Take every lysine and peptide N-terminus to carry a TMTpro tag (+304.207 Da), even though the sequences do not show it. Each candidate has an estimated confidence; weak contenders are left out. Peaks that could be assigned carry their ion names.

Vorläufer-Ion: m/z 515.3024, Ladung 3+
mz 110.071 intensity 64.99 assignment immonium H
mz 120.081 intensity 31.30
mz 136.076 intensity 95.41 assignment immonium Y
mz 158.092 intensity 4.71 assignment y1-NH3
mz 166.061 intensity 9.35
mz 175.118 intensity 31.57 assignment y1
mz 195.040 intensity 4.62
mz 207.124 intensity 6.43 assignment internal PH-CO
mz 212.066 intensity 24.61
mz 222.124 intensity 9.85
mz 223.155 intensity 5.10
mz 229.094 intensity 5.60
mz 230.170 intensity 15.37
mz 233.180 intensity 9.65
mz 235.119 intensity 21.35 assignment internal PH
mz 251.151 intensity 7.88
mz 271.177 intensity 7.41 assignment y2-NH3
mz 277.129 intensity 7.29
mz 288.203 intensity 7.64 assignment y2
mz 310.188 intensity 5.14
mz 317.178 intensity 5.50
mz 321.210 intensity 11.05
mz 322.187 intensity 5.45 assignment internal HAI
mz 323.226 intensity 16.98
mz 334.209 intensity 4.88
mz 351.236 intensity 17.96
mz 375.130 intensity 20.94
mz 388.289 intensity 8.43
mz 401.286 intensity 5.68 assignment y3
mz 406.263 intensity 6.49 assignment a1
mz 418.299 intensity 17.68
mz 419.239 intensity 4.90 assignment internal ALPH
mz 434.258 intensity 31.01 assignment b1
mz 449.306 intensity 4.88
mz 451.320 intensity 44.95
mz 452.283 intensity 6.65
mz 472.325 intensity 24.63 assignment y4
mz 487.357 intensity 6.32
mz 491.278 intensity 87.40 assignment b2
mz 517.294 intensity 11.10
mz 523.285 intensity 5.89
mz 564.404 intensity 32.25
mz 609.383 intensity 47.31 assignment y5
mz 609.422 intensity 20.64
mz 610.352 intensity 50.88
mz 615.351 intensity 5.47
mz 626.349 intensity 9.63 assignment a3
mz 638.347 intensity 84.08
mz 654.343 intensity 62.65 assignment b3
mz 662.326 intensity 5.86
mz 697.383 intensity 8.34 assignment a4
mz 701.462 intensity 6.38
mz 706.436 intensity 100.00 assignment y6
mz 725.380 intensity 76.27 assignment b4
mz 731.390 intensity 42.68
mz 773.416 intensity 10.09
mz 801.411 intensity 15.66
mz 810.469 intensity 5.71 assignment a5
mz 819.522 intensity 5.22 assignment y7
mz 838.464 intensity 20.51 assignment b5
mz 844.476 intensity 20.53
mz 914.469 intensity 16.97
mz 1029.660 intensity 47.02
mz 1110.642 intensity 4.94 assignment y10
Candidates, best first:
#1 EGYALPHAILR	very high, 99%
Modified residues: only the fixed ones; Theoretical neutral mass: 1542.8843 Da; Bonds covered: 10 of 10; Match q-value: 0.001; Observed mass: 1542.885 Da; Specificity: one end was not made by the enzyme

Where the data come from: Taxon: Mus musculus. Sample conditions: strain: C57BL/6J; genotype: wild type; mixed in run: ages 6, 15, 24 and 30 months. Cleavage enzyme: trypsin. Instrument used: Orbitrap Fusion Lumos.